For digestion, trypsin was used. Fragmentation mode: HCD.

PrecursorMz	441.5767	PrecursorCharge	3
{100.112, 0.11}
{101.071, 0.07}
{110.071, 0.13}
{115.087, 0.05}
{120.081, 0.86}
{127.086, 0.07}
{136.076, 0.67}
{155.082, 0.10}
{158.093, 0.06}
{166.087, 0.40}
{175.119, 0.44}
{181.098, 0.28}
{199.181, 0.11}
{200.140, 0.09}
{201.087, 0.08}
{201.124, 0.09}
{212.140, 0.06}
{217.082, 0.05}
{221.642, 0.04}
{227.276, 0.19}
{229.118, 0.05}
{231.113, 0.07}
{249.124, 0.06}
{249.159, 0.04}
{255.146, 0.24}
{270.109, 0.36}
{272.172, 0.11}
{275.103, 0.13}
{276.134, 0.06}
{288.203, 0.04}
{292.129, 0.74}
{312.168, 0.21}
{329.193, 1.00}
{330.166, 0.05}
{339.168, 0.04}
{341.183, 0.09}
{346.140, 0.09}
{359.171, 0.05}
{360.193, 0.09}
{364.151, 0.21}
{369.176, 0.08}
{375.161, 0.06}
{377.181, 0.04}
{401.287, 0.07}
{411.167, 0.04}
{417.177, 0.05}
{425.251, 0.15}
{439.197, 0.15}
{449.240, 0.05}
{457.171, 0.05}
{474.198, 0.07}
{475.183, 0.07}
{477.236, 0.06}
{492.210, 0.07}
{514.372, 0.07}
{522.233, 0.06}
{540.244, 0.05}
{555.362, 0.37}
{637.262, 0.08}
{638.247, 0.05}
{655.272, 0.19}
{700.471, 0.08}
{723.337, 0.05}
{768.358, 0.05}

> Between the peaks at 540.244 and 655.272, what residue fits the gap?
That is a gap of 115.028, so it matches aspartate (D) (residue mass 115.027).

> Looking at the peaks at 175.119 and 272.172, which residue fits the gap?
That is a gap of 97.053, so it matches proline (P) (residue mass 97.053).

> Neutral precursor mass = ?
Mass (neutral) 1321.708 Da, computed as (m/z − 1.00728) × 3.

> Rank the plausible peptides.
YQFTDILLGPR
Confidence in the match: secure

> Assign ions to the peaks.
- 101.071: imm Q
- 120.081: imm F
- 127.086: int. GP-CO
- 136.076: imm Y
- 155.082: int. GP
- 158.093: y1-NH3+
- 175.119: y1+
- 201.124: int. DI-CO
- 217.082: int. TD
- 221.642: y4++
- 229.118: int. DI
- 231.113: int. FT-H2O
- 249.124: int. FT
- 255.146: y2-NH3+
- 272.172: y2+
- 275.103: b2-NH3+
- 276.134: int. QF
- 292.129: b2+
- 312.168: y3-NH3+
- 329.193: y3+
- 330.166: int. TDI
- 346.140: int. FTD-H2O
- 359.171: int. QFT-H2O
- 364.151: int. FTD
- 377.181: int. QFT
- 425.251: y4-NH3+
- 439.197: b3+
- 477.236: int. FTDI
- 492.210: int. QFTD
- 522.233: b4-H2O+
- 540.244: b4+
- 555.362: y5+
- 637.262: b5-H2O+
- 638.247: b5-NH3+
- 655.272: b5+
- 768.358: b6+

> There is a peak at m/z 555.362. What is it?
Ion y5+ is the peak at m/z 555.362: the last 5 residues (LLGPR), charge 1+.